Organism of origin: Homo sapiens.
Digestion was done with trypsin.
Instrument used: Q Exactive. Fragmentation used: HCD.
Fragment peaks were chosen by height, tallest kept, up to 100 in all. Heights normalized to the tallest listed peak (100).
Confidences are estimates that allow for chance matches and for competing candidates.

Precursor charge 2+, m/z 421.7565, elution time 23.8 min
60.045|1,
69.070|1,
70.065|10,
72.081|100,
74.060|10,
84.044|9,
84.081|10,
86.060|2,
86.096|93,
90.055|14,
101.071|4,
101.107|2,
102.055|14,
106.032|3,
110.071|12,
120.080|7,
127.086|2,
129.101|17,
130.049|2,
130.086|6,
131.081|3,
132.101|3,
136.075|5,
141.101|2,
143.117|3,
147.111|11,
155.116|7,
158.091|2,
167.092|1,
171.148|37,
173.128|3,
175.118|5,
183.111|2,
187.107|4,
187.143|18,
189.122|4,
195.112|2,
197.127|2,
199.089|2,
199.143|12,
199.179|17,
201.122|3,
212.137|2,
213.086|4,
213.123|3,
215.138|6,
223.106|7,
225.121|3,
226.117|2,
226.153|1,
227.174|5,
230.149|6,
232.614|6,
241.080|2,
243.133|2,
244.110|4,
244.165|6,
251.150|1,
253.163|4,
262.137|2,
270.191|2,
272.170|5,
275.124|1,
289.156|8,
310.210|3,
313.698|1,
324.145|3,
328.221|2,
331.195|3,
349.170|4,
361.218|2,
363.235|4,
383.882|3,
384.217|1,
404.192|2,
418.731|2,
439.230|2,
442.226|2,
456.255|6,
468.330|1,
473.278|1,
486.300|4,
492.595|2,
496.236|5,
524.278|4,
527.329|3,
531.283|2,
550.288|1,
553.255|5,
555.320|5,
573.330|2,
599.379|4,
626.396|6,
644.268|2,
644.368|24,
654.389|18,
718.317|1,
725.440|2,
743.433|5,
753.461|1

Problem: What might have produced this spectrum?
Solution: VVLRGEVA (high)

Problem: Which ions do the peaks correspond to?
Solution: 90.055 (y1); 189.122 (y2); 531.283 (y5); 644.368 (y6); 743.433 (y7); 199.143 (b2); 468.330 (b4); 654.389 (b6); 753.461 (b7); 725.440 (y7-H2O); 226.153 (b4-NH3(2+)); 171.148 (a2); 626.396 (a6); 270.191 (internal LR); 456.255 (internal LRGE); 72.081 (immonium V); 84.044 (immonium E-H2O); 86.096 (immonium L/I); 102.055 (immonium E)